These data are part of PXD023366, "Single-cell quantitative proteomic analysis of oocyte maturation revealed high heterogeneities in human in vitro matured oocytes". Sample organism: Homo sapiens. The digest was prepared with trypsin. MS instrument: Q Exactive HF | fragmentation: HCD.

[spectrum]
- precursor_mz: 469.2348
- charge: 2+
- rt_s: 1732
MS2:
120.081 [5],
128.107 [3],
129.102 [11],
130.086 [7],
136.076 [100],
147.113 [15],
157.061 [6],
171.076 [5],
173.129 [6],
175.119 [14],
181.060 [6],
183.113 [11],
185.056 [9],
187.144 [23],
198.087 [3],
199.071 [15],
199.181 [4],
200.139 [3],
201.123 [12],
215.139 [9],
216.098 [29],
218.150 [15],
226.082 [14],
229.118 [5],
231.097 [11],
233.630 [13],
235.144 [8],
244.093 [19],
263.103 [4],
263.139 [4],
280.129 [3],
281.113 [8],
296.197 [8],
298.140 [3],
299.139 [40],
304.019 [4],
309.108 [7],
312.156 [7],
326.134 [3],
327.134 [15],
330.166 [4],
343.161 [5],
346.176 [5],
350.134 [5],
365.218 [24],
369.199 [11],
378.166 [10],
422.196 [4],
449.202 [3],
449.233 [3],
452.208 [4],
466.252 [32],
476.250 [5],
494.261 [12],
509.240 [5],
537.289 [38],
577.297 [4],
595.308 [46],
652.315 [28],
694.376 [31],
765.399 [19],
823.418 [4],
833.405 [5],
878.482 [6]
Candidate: NEVVTPEK with a sodium ion in place of a proton (+21.982 Da) (unlocalised) (90%)
Source protein: BRCA1-associated RING domain protein 1 (BARD1, Q99728); Residues: 295-302; Measured neutral mass: 936.455 Da
Matched peaks:
129.102 y_1-H2O
130.086 y_1-NH3
147.113 y_1
216.098 a_2
226.082 b_2-H2O
244.093 b_2
280.129 y_2-H2O
281.113 y_2-NH3
298.140 y_2
326.134 b_3-NH3
343.161 b_3
350.134 internal TPE[Cation:Na]
378.166 y_3-NH3
449.202 internal VTPE[Cation:Na]
577.297 y_5-H2O
595.308 y_5
694.376 y_6
823.418 y_7